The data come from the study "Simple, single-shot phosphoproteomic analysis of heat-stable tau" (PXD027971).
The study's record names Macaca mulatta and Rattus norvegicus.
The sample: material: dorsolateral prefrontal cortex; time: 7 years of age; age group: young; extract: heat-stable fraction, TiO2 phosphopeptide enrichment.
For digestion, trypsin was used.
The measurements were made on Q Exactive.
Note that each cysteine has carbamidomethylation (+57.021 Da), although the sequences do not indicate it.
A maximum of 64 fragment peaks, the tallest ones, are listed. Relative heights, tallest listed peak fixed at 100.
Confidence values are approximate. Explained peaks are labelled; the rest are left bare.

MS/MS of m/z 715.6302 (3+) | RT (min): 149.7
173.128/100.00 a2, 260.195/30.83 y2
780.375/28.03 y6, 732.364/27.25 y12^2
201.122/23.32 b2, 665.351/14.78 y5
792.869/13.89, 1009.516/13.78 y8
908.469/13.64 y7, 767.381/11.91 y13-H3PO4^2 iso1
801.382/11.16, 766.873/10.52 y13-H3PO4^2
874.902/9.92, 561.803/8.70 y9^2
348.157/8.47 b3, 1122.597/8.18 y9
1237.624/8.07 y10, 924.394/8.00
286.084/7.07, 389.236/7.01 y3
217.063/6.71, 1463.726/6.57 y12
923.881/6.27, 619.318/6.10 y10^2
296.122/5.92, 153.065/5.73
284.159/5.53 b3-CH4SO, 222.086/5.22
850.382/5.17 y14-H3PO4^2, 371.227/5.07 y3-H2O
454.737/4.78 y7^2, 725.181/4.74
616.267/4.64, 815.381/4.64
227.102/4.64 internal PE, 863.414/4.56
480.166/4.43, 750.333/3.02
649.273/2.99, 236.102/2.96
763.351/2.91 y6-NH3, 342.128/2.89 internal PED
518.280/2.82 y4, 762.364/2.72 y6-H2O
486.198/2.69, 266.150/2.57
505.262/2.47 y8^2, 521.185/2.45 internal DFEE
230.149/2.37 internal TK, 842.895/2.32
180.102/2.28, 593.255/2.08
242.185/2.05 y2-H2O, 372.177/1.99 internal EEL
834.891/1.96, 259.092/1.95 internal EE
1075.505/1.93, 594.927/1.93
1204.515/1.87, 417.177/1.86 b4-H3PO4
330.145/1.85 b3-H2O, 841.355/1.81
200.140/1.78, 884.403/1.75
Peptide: SLM[Oxidation]S[Phospho]S[Phospho]PEDLTKDFEELK
Reliability: 0.99
Formula: C85H139N19O39P2S
Theoretical neutral mass: 2143.8674 Da
Precursor mass error: +0.7 ppm
Measured neutral mass: 2143.869 Da
Order not fixed by the main ion series: S1-L2, P6-E7, L16-K17